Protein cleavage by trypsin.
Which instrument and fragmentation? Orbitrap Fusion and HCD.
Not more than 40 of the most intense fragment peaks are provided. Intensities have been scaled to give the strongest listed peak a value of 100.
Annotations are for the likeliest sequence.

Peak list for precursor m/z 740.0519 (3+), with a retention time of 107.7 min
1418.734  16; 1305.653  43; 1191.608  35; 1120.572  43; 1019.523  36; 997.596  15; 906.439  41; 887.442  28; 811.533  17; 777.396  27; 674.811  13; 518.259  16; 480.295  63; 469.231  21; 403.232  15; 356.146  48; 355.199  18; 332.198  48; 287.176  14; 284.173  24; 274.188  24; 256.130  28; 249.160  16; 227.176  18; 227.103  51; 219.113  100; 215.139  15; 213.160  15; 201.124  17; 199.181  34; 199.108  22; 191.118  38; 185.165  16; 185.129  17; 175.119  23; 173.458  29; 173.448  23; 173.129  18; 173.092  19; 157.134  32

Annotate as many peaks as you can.
- 175.119: y1 +R
- 274.188: y2 +V
- 403.232: y3 +E
- 518.259: y4 +D
- 777.396: y6 +MK
- 906.439: y7 +E
- 1019.523: y8 +I
- 1120.572: y9 +T
- 1191.608: y10 +A
- 1305.653: y11 +N
- 1418.734: y12 +L
- 887.442: y15(2+) +PEE
- 219.113: b2 +FA
- 332.198: b3 +I
- 191.118: a2
- 157.134: int(AI-CO)
- 173.092: int(AT)
- 185.129: int(AI)
- 199.108: int(PE-CO)
- 199.181: int(IL-CO)
- 215.139: int(TI)
- 227.103: int(PE)
- 227.176: int(IL)
- 356.146: int(PEE)
- 469.231: int(LPEE)

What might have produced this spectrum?
FAILPEELNATIEMKDEVR [0.99]

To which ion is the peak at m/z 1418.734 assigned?
The peak at m/z 1418.734 belongs to y12, i.e. the last 12 residues (LNATIEMKDEVR), charge 1+.